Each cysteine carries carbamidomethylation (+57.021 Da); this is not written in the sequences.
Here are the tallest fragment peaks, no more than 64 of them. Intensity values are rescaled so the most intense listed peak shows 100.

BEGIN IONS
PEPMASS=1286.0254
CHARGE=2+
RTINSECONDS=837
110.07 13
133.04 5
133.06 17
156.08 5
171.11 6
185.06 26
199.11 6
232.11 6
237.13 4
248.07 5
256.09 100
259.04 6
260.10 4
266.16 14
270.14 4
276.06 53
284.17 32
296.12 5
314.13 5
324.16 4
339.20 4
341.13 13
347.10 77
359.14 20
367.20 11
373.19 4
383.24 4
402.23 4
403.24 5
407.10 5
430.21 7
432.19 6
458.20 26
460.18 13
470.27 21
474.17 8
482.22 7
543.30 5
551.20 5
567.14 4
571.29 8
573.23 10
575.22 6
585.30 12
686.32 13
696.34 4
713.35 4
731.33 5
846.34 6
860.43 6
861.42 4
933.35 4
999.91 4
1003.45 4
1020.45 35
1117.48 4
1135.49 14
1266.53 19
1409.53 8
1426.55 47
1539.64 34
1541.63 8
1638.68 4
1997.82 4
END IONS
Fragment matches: 347.10 = b3+ | 276.06 = b2+ | 1426.55 = y11+ | 1020.45 = y8+ | 1539.64 = y12+ | 284.17 = y2+ | 458.20 = internal PTCV | 470.27 = y4+ | 359.14 = internal PTC | 1266.53 = y10+ | 1135.49 = y9+ | 266.16 = y2-H2O+ | 460.18 = b4+ | 110.07 = imm. H | 341.13 = internal PTC-H2O | 585.30 = y5+ | 474.17 = internal DPTC | 571.29 = internal PTCVL | 1409.53 = y11-NH3+ | 171.11 = internal PT-CO | 232.11 = internal CV-CO | 860.43 = y7+ | 199.11 = internal PT | 432.19 = a4+ | 575.22 = b5+ | 296.12 = internal DPT-H2O | 407.10 = internal CMD | 314.13 = internal DPT | 248.07 = a2+ | 133.04 = imm. C(cam) | 1638.68 = y13+ | 1003.45 = y8-NH3+ | 1117.48 = y9-H2O+ | 383.24 = y3+ | 260.10 = internal CV | 237.13 = internal VH | 696.34 = y6-NH3+ | 373.19 = internal CVL | 324.16 = internal SVH | 933.35 = b8+ | 713.35 = y6+
Top candidate: DCAIDPTCVLCMDCFQDSVHK - secure
Modifications: only the fixed ones; Formula: C104H163N29O37S5; Precursor mass error: -0.2 ppm; Explained intensity: 69%; Bond coverage: 16 of 20; Residues whose order the peaks leave open: D1-C2, P6-C8, H20-K21

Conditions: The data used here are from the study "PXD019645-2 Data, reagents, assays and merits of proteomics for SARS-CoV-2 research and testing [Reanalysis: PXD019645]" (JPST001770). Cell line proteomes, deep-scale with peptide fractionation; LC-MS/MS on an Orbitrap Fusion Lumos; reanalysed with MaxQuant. Enzymatic digestion was performed using trypsin. Data were collected on Orbitrap Fusion Lumos.